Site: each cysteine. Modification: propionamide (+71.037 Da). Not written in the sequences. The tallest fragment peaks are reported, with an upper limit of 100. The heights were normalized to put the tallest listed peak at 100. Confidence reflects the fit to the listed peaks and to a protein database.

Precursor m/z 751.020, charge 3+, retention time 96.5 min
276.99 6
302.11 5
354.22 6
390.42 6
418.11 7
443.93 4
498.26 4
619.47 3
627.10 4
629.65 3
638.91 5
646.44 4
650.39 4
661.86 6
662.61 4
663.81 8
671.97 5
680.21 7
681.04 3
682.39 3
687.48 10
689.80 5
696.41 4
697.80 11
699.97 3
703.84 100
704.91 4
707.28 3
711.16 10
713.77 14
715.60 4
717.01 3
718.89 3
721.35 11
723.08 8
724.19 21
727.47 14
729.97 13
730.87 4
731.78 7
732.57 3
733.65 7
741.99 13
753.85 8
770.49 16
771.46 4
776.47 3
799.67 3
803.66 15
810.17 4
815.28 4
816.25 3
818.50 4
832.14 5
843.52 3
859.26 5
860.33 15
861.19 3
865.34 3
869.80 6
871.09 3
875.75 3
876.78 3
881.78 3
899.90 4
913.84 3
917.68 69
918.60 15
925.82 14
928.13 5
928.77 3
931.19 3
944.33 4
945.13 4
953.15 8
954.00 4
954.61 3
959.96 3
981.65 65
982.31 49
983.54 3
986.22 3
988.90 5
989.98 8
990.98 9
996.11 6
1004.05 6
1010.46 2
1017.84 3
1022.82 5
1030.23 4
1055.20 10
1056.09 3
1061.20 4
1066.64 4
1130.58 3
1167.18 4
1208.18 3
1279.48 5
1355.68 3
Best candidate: AAM[Oxidation]GADLDAVVAAASKCNDNTR
Posterior probability: 99%
Modifications: oxidation on M3
Formula: C89H151N29O35S2
Theoretical neutral mass: 2250.0369 Da
Share of listed intensity explained: 38%
Bonds covered: 7 of 21
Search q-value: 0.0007
Protein match: Dihydroxyacetone kinase subunit DhaK (CPZ25_014550, A0A4P9CD33)
Protein positions: 168-189
Taxon: Eubacterium maltosivorans
Measured neutral mass: 2250.038 Da
Stretches of unproven order: G4-A5, D8-K16, C17-R22
Fragment annotation: 803.66 (y15^2+); 860.33 (y16^2+); 917.68 (y17^2+); 981.65 (y19^2+); 1055.20 (y20^2+); 703.84 (y20^3+); 727.47 (y21^3+); 418.11 (b5); 729.97 (b16^2+); 697.80 (y20-18^3+)

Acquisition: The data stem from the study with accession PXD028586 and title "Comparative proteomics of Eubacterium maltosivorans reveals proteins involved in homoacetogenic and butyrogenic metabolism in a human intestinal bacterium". Origin (species): Eubacterium maltosivorans. Conditions of this sample: material: cells; time: late exponential phase. The enzyme used for digestion was trypsin. Run on LTQ Orbitrap, fragmented with CID. Fragment masses are of low resolution, good to about 0.5 m/z.